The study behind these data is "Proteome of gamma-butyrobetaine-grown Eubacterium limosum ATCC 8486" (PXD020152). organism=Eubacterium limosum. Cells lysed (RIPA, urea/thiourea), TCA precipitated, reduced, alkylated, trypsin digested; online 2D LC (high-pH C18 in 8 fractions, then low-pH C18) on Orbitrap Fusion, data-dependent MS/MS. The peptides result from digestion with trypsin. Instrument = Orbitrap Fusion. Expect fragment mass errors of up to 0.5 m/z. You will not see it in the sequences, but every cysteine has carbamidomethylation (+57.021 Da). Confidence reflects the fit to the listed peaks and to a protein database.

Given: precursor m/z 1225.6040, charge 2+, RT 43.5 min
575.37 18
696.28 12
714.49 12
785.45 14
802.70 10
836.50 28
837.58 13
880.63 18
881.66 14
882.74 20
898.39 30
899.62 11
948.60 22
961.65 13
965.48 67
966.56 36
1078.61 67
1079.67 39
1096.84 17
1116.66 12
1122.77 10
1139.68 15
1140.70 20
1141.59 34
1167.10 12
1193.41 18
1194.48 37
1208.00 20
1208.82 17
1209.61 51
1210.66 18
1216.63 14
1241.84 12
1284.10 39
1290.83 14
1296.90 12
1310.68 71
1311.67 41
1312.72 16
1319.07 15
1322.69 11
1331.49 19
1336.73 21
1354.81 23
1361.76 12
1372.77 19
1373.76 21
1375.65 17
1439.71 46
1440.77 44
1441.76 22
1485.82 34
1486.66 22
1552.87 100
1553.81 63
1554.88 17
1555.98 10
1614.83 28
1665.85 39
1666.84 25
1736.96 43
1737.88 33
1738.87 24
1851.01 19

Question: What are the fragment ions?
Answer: y5 575.37 | y7 +NF 836.50 | y8 +E 965.48 | y9 +I 1078.61 | y10 +M 1209.61 | y11 +T 1310.68 | y12 +E 1439.71 | y13 +L 1552.87 | y14 +I 1665.85 | y15 +A 1736.96 | y20++ 1096.84 | b7 714.49 | b8 +A 785.45 | b9 +I 898.39 | b11 +LE 1140.70 | b13 +TM 1372.77 | b14 +I 1485.82 | b15 +E 1614.83 | b7-H2O 696.28 | precursor-H2O++ 1216.63 | y7 M+1 837.58 | y8 M+1 966.56 | y9 M+1 1079.67 | y10 M+1 1210.66 | y11 M+1 1311.67 | b13 M+1 1373.76 | y12 M+1 1440.77 | b14 M+1 1486.66 | y13 M+1 1553.81 | y14 M+1 1666.84 | y15 M+1 1737.88

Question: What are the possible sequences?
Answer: EESPSAIAILETMIENFEVAEK
Conf.: 99%

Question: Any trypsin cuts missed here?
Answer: No site was missed.